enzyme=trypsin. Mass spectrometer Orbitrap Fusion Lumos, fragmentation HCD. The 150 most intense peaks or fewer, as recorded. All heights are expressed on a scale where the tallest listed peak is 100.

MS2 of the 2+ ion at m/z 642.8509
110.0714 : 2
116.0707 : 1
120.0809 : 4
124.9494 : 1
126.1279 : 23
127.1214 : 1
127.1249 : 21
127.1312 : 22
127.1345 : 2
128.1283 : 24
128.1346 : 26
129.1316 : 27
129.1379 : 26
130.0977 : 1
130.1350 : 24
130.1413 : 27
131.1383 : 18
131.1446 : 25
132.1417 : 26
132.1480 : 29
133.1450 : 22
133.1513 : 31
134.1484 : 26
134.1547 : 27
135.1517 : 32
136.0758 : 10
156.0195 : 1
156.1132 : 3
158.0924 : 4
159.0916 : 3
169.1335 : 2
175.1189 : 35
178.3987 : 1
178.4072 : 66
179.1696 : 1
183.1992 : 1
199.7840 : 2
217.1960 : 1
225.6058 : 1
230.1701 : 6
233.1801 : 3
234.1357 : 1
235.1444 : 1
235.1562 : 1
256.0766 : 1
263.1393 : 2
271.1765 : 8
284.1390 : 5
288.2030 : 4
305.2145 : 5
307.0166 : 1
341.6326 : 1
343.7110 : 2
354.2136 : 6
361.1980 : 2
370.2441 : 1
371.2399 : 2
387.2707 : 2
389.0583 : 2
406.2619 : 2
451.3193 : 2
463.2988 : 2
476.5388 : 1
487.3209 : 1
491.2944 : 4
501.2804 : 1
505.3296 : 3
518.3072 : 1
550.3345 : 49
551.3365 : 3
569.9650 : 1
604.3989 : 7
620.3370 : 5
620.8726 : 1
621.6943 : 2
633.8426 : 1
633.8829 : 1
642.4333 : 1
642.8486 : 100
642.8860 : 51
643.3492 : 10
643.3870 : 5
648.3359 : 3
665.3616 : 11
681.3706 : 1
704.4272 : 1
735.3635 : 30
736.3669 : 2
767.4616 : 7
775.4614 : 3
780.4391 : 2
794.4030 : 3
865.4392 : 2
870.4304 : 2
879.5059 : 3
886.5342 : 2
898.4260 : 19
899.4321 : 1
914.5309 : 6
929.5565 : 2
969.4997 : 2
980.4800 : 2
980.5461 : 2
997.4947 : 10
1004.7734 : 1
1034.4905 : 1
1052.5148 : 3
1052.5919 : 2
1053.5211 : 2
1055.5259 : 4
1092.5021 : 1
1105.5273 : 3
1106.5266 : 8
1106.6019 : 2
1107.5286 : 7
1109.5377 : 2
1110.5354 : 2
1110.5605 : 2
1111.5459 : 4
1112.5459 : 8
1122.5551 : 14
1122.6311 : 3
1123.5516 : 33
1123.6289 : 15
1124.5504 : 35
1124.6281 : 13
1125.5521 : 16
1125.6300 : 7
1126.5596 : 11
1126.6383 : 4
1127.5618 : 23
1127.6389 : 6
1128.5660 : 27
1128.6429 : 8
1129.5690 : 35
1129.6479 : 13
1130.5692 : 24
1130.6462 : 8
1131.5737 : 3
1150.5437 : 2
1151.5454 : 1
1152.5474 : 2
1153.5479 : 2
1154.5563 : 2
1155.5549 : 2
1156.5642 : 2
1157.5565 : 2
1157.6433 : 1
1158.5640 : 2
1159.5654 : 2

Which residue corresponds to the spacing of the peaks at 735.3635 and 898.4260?
Gap 163.0625: tyrosine (Y), residue mass 163.0633.

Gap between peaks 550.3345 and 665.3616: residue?
A residue mass of 115.0269, that of aspartate (D), matches the observed gap of 115.0271.

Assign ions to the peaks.
175.1189	y1 +R
288.2030	y2 +L
387.2707	y3 +V
550.3345	y4 +Y
665.3616	y5 +D
794.4030	y6 +E
491.2944	b1 +(tmtpro)-W
620.3370	b2 +E
735.3635	b3 +D
898.4260	b4 +Y
997.4947	b5 +V
158.0924	y1-17
271.1765	y2-17
370.2441	y3-17
648.3359	y5-17
463.2988	a1
870.4304	a4
969.4997	a5
633.8426	precursor-18(2+)
642.8486	precursor(2+)
136.0758	immonium Y
159.0916	immonium W
305.2145	intact tag
126.1279	reporter ion
127.1214	reporter ion
127.1249	reporter ion
127.1312	reporter ion
127.1345	reporter ion
128.1283	reporter ion
128.1346	reporter ion
129.1316	reporter ion
129.1379	reporter ion
130.1350	reporter ion
130.1413	reporter ion
131.1383	reporter ion
131.1446	reporter ion
132.1417	reporter ion
132.1480	reporter ion
133.1450	reporter ion
133.1513	reporter ion
134.1484	reporter ion
134.1547	reporter ion
135.1517	reporter ion
551.3365	y4+i
643.3492	precursor(2+)+i
736.3669	b3+i
899.4321	b4+i

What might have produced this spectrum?
  (tmtpro)-WEDYVLR, 99%

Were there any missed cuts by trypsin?
No site was missed.

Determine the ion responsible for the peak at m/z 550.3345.
m/z 550.3345 corresponds to y4, i.e. the last 4 residues (YVLR), charge 1+.

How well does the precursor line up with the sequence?
Referenced to the computed m/z of 642.8490, the error is +2.9 ppm.

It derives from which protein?
E3 ubiquitin-protein ligase MARCHF5 (MARCHF5, Q9NX47), residues 161 to 167.